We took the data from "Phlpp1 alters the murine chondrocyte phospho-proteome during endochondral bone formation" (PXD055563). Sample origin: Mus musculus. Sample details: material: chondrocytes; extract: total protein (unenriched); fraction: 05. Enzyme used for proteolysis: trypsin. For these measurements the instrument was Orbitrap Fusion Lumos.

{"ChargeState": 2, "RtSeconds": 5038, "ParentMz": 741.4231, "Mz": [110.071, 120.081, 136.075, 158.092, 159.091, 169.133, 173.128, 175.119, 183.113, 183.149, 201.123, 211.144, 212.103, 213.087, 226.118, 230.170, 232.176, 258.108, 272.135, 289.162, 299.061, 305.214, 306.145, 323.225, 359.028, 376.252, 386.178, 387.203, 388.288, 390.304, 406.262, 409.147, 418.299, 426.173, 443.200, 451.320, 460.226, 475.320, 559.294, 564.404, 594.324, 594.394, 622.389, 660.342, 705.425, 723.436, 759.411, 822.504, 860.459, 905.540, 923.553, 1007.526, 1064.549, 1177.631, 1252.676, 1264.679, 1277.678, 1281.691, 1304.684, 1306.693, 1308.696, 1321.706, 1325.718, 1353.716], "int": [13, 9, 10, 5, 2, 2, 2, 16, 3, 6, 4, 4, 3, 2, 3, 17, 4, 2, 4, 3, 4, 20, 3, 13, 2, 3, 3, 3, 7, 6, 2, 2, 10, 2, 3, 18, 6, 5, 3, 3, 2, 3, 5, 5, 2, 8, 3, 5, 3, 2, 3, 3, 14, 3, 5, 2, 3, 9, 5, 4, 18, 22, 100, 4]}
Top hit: [+304.2071]-LGFTVTVGNNR, 0.99
PTMs: a TMTpro tag on the N-terminus; Chemical formula: C59[13C]7H109N17[15N]2O19; Mass error: -0.4 ppm; Intensity explained: 33%; Bond coverage: 9 of 10; Taxon: Mus musculus; Neutral mass: 1480.832 Da; Residues whose order the peaks leave open: G8-N9
Peak identities:
| m/z | ion |
|---|---|
| 175.12 | y1 |
| 289.16 | y2 |
| 460.23 | y4 |
| 559.29 | y5 |
| 660.34 | y6 |
| 759.41 | y7 |
| 860.46 | y8 |
| 1007.53 | y9 |
| 1064.55 | y10 |
| 418.30 | b1 |
| 475.32 | b2 |
| 622.39 | b3 |
| 723.44 | b4 |
| 822.50 | b5 |
| 923.55 | b6 |
| 158.09 | y1-NH3 |
| 272.14 | y2-NH3 |
| 386.18 | y3-NH3 |
| 443.20 | y4-NH3 |
| 705.43 | b4-H2O |
| 905.54 | b6-H2O |
| 390.30 | a1 |
| 594.39 | a3 |
| 306.15 | int GFT |
| 120.08 | imm F |
| 305.21 | whole tag |